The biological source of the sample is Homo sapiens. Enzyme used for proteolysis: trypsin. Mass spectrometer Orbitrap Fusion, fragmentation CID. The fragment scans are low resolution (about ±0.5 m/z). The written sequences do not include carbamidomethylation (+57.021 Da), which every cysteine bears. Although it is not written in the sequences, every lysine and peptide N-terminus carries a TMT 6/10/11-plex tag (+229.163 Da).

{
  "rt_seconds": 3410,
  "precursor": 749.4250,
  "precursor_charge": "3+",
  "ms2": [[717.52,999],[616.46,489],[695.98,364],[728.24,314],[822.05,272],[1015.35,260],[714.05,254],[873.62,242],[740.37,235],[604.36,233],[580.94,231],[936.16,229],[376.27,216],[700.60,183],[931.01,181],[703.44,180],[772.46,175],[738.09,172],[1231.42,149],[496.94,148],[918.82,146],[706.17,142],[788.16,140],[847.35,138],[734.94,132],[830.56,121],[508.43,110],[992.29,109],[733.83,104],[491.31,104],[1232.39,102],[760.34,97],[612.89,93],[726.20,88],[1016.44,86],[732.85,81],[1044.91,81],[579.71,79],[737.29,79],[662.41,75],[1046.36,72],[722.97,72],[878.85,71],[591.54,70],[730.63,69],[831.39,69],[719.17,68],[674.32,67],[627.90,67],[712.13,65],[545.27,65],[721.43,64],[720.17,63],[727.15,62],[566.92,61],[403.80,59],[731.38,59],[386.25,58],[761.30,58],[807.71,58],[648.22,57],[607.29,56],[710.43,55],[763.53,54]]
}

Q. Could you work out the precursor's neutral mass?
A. Mass (neutral) 2245.253 Da, computed as (m/z − 1.00728) × 3.

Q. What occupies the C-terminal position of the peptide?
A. The residue is lysine (K).

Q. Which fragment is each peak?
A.
376.27	y1+
491.31	y2+
604.36	y3+
703.44	y4+
760.34	y5+
847.35	y6+
1015.35	y8+
508.43	y8++
627.90	y11++
931.01	y17++
386.25	b1+
403.80	b5++
496.94	b7++
545.27	b8++
580.94	b9++
616.46	b10++
700.60	b12++
772.46	b14++
822.05	b15++
936.16	b17++
873.62	y16-H2O++
734.94	b13-H2O++
763.53	b14-H2O++
761.30	y5+ 13C
1016.44	y8+ 13C

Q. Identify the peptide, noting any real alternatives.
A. RPPPEGEPAAPASGVLDK
Estimated confidence: 99%

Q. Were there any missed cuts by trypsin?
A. It has none.

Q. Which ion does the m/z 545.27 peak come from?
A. m/z 545.27 is due to b8++, that is, the first 8 residues (RPPPEGEP), charge 2+.

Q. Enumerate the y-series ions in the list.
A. y1, y2, y3, y4, y5, y6, y8, y11 and y17.